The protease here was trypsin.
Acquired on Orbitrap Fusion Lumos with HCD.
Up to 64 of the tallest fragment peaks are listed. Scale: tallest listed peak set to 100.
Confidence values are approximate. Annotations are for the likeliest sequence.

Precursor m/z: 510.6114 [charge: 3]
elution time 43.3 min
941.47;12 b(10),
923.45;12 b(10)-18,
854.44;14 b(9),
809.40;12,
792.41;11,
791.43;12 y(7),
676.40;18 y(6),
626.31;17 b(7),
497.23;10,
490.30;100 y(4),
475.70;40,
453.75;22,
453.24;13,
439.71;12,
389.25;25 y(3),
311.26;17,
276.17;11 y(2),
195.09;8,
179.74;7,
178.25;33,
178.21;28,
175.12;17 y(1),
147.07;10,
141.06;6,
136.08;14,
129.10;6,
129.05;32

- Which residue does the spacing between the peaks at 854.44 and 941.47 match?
  The gap amounts to 87.03; the matching residue is serine (S) at residue mass 87.03.

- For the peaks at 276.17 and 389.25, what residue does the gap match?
  The match is leucine or isoleucine (L/I): gap 113.08, residue mass 113.08.

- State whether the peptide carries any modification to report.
  None to report.

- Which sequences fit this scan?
  APTGLEGLDSVTLTR
Conf.: 0.99

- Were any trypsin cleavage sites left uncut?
  No site was missed.

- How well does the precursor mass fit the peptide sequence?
  Computed m/z 510.6105, giving +1.8 ppm error.